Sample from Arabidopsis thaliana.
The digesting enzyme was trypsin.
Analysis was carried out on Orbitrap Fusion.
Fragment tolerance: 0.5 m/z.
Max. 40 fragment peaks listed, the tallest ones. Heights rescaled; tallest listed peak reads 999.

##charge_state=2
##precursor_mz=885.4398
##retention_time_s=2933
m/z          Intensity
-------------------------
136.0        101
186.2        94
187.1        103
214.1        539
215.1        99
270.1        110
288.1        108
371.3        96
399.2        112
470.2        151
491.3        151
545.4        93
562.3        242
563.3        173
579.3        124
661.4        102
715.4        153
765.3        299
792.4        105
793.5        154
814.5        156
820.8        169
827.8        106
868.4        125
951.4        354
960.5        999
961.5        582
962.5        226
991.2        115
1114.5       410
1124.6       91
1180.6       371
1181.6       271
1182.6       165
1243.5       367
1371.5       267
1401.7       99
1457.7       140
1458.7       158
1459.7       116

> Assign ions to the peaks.
491.3 is y4, 661.4 is y6, 792.4 is y7, 960.5 is y9, 1180.6 is y11, 1457.7 is y14, 214.1 is b2, 545.4 is y5-NH3, 186.2 is a2, 399.2 is a5, 562.3 is y5 or a6, 136.0 is immonium Y, 961.5 is y9 isotope, 1181.6 is y11 isotope, 1458.7 is y14 isotope

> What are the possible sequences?
  VNVGGYGYPAMVAMNVK, probability 99%

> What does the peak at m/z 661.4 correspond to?
Ion: y6. m/z: 661.4. Corresponds to the last 6 residues (VAMNVK), charge 1+.

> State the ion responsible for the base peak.
The peak at m/z 960.5 belongs to y9, i.e. the last 9 residues (PAMVAMNVK), charge 1+.

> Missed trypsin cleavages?
There are none.